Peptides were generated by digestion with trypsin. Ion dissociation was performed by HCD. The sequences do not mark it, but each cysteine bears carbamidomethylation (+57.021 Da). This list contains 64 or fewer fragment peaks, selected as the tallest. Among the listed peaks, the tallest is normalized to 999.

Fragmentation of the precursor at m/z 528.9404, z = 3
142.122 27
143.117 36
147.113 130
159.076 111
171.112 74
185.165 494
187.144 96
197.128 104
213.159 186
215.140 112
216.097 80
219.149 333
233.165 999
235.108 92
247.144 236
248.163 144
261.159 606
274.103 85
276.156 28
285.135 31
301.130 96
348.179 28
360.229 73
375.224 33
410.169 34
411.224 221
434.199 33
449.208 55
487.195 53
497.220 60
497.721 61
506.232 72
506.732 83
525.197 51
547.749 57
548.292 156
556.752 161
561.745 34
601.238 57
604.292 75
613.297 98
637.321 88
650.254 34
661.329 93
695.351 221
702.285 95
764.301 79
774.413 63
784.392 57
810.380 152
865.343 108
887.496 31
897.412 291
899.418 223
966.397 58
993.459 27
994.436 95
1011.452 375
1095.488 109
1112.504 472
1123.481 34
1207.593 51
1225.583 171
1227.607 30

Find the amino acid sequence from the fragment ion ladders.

The precursor is at m/z 528.9404, its charge is 3+, and its neutral mass is 1583.799 Da.

y ladder, starting at 19.018 for water plus a proton, read from the C-terminus:
y1 147.113: +128.095 = K
y2 248.163: +101.050 = T
y3 411.224: +163.061 = Y
y4 548.292: +137.068 = H
y5 695.351: +147.059 = F
y6 810.380: +115.029 = D
y7 897.412: +87.032 = S
y8 1011.452: +114.040 = N
y9 1112.504: +101.052 = T
y10 1225.583: +113.079 = L/I
Gap from the last y ion to MH+: 359.22 = a gap, not read here

The b ions, taken from the N-terminus, build up from a proton (1.007):
b2 261.159: +260.152 = perhaps F + L/I (order unknown)
b3 360.229: +99.070 = V

That gives [260.152]VLTNSDFHYTK; these steps do not settle the rest. Mass does not tell L from I, so L stands for either.

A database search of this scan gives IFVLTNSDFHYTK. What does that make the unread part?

260.152 = IF (calculated 260.152)
Calculated mass 1583.798 Da; observed 1583.799 Da.

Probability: 0.99
Identified fragments: 147.113 (y1), 185.165 (int VL-CO), 187.144 (int LT-CO), 197.128 (int LT-H2O), 213.159 (int VL), 215.140 (int LT), 216.097 (int TN), 219.149 (int FV-CO), 233.165 (a2), 247.144 (int FV), 248.163 (y2), 261.159 (b2), 285.135 (int FH), 301.130 (int HY), 348.179 (y5++), 360.229 (b3), 411.224 (y3), 449.208 (y7++), 487.195 (int SDFH), 497.220 (y8-H2O++), 497.721 (y8-NH3++), 506.232 (y8++), 506.732 (y8++ 13C), 547.749 (y9-H2O++), 548.292 (y4), 556.752 (y9++), 604.292 (y10-H2O++), 613.297 (y10++), 695.351 (y5), 810.380 (y6), 897.412 (y7), 994.436 (y8-NH3), 1011.452 (y8), 1095.488 (y9-NH3), 1112.504 (y9), 1225.583 (y10)